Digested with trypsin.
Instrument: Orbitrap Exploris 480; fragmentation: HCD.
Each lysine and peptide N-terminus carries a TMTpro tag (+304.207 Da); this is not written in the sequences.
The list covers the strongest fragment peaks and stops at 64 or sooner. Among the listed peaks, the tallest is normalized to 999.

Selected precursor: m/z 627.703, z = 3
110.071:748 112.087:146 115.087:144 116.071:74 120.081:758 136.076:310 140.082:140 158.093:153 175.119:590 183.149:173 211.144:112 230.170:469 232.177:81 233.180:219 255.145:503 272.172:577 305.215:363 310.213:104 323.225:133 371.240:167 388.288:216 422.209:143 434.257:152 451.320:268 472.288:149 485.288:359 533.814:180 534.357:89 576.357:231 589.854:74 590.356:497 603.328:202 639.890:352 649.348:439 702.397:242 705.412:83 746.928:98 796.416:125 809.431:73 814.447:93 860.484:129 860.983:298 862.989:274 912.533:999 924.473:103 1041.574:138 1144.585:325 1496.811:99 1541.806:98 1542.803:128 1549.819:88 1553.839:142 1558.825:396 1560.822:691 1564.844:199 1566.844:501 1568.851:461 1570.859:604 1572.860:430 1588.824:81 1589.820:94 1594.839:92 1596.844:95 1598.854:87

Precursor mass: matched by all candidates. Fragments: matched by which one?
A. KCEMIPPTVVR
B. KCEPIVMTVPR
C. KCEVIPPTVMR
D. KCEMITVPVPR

Answer: B, KCEPIVMTVPR. Matched b and y ions stand at 5 for A, 14 for B, 7 for C and 7 for D.

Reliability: almost certain
Assigned peaks:
ion	m/z
y8+	912.533
y1+	175.119
y2+	272.172
y2-NH3+	255.145
b5++	590.356
cleaved tag	305.215
b3++	485.288
b6++	639.890
y10+	1144.585
y6+	702.397
y5+	603.328
b4++	533.814
y3+	371.240
y1-NH3+	158.093
y4+	472.288
imm. R-NH3	112.087
y9+	1041.574
internal PIV	310.213
b8-H2O++	746.928
b7++	705.412